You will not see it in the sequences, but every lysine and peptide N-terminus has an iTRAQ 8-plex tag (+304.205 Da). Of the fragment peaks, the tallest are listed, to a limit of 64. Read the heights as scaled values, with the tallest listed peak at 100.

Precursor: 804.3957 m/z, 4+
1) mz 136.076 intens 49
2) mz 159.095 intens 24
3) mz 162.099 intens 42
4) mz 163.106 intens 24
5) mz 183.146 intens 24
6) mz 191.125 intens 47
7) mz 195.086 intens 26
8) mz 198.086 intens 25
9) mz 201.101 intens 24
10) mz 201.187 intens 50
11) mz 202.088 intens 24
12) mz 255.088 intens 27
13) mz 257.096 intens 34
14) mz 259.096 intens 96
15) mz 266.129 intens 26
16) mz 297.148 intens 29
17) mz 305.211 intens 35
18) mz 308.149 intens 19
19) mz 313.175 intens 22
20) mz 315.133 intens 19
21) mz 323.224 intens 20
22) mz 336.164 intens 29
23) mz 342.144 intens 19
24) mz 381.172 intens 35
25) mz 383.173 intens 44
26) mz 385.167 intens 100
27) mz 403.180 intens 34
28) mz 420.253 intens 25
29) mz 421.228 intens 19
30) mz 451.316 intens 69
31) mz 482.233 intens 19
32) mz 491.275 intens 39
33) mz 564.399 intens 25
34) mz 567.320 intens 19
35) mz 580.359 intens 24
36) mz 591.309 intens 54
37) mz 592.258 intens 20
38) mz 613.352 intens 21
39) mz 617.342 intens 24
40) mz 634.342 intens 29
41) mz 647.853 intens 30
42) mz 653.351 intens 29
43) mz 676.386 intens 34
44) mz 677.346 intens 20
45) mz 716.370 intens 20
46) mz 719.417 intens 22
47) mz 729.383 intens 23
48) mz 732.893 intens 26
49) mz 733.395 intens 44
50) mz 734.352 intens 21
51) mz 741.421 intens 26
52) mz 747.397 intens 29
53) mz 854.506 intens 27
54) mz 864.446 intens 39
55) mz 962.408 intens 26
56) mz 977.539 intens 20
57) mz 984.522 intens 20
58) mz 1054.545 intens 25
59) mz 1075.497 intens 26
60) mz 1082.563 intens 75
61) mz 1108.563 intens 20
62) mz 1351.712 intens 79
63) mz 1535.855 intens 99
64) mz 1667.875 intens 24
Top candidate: GETHQGPAVLGIAMVAMAEELGLEM(ox)AIR
Chance of being right: 0.75
Also possible: GETHQGPAVLGIAMVAM(ox)AEELGLEMAIR, probability 0.10; GETHQGPAVLGIAM(ox)VAMAEELGLEMAIR, probability 0.05
Precursor neutral mass: 3213.554 Da
Annotation, assuming the first:
m/z 305.211: whole tag
m/z 491.275: b2
m/z 591.309: b9 2+
m/z 647.853: b10 2+
m/z 729.383: b4
m/z 741.421: y7-CH4SO
m/z 854.506: y8-CH4SO
m/z 984.522: b17 2+
m/z 1082.563: b8
m/z 1351.712: b11
m/z 1535.855: b13

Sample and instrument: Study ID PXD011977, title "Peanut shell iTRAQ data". The biological material was derived from Arachis hypogaea. The sample: run type: fraction series; material: shell; extract: high-pH reversed-phase peptide fraction; itraq channels: mixed treatment conditions. Proteins were digested with trypsin. Spectrometer: TripleTOF 5600.